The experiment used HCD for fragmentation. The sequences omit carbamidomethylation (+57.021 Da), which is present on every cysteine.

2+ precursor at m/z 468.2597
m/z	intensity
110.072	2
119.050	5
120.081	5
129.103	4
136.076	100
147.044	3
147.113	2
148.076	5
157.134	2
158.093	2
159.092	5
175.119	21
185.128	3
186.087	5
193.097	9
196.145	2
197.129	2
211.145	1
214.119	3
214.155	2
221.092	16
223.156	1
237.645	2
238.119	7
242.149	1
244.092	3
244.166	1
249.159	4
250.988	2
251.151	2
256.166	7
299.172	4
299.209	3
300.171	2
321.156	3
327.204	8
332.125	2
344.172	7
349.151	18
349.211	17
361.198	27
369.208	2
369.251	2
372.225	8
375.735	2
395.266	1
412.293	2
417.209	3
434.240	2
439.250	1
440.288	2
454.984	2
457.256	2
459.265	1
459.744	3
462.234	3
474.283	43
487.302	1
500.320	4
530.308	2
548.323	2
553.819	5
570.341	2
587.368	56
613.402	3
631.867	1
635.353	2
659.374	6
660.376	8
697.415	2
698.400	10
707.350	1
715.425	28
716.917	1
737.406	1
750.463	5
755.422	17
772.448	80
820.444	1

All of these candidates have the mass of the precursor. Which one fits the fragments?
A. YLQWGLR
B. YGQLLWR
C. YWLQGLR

B, sequence YGQLLWR. Matched b and y ions: 3 for A, 9 for B and 2 for C.

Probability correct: 0.99
Labelled peaks: 136.076 Imm-Y | 158.093 y1-NH3 | 159.092 Imm-W | 175.119 y1 | 186.087 internal GQ | 193.097 a2 | 214.155 internal QL-CO | 221.092 b2 | 242.149 internal QL | 299.172 internal GQL | 300.171 internal LW | 321.156 a3 | 332.125 b3-NH3 | 344.172 y2-NH3 | 349.151 b3 | 361.198 y2 | 434.240 a4 | 457.256 y3-NH3 | 459.744 p-NH3^2 | 462.234 b4 | 474.283 y3 | 570.341 y4-NH3 | 587.368 y4 | 698.400 y5-NH3 | 715.425 y5 | 755.422 y6-NH3 | 772.448 y6